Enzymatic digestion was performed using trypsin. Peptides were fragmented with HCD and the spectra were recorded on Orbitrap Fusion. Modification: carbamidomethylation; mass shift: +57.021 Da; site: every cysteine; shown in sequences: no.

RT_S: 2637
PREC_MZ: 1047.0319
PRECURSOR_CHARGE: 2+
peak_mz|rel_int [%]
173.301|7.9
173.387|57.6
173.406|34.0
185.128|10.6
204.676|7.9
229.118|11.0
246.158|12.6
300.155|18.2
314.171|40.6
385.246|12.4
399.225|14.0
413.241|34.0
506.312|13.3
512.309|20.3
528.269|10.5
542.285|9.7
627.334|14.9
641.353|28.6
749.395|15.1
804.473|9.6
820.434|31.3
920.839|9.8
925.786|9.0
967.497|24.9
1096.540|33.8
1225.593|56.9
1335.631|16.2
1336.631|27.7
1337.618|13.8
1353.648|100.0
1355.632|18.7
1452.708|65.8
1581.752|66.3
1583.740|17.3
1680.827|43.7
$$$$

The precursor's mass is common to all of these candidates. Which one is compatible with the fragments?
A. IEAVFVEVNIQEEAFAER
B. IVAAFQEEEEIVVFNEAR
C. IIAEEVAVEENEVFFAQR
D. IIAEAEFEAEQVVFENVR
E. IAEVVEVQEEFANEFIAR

Candidate E.

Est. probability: 0.99
Peaks accounted for:
y2 +AR: 246.16
y4 +FI: 506.31
y6 +NE: 749.40
y7 +A: 820.43
y8 +F: 967.50
y9 +E: 1096.54
y10 +E: 1225.59
y11 +Q: 1353.65
y12 +V: 1452.71
y13 +E: 1581.75
y14 +V: 1680.83
b2 +IA: 185.13
b3 +E: 314.17
b4 +V: 413.24
b5 +V: 512.31
b6 +E: 641.35
y11-H2O: 1335.63
y11-NH3: 1336.63
a4: 385.25
int(EV): 229.12
int(AEV): 300.16
int(AEVV): 399.23